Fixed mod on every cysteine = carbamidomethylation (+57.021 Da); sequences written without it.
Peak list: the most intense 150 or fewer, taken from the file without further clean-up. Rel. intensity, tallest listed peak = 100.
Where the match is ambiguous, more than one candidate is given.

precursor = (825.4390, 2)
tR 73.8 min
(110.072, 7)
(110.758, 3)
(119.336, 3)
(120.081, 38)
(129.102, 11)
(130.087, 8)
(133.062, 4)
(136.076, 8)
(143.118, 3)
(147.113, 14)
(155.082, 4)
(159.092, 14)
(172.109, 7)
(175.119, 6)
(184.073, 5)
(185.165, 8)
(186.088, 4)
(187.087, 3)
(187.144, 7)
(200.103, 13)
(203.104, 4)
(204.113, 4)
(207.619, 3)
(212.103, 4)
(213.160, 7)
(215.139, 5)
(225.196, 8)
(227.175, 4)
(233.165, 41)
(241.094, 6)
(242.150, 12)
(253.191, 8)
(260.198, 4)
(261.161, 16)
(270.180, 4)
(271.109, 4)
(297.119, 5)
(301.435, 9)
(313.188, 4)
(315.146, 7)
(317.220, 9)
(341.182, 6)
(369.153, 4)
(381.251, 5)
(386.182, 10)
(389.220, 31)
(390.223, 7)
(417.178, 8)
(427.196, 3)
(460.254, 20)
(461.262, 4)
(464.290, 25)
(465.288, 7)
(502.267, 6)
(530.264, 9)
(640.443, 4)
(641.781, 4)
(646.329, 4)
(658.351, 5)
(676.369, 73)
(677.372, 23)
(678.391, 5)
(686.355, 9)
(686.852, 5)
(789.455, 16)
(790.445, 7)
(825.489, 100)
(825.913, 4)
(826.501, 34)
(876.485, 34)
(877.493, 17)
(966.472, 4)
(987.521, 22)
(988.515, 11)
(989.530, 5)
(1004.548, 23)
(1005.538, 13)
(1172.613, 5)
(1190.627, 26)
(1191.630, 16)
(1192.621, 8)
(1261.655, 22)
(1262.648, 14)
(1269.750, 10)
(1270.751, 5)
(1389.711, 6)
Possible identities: {"FIQAWQSLPDFGIK": 0.99}
PTMs: none
Formula: C80H116N18O20
Calculated mass: 1648.8613 Da
Precursor mass error: +1.3 ppm
Matched intensity: 61%
Cleavages seen: 11 of 13
From protein: Fermitin family homolog 1 (fermt1, A0AC58I6D8)
Residues: 539-552
Taxon: Danio rerio
Stretches of unproven order: F1-I2, P9-D10
Marked peaks: 147.113 y1 | 260.198 y2 | 317.220 y3 | 464.290 y4 | 676.369 y6 | 789.455 y7 | 876.485 y8 | 1004.548 y9 | 1190.627 y10 | 1261.655 y11 | 1389.711 y12 | 261.161 b2 | 389.220 b3 | 460.254 b4 | 646.329 b5 | 129.102 y1-H2O | 130.087 y1-NH3 | 658.351 y6-H2O | 987.521 y9-NH3 | 1172.613 y10-H2O | 686.355 y12-H2O(2+) | 233.165 a2 | 172.109 internal QA-CO | 200.103 internal QA | 242.150 internal IQ | 313.188 internal IQA | 315.146 internal WQ | 386.182 internal QAW | 417.178 internal PDFG | 530.264 internal PDFGI | 120.081 immonium F | 159.092 immonium W | 390.223 b3+i | 461.262 b4+i | 465.288 y4+i | 677.372 y6+i | 686.852 y12-H2O(2+)+i | 877.493 y8+i | 1191.630 y10+i

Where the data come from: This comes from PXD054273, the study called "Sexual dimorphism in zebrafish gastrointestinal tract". Material from Danio rerio was analysed. Sample details: material: gastrointestinal tract. The digest was prepared with trypsin. Precursors were fragmented using HCD; instrument: Q Exactive HF.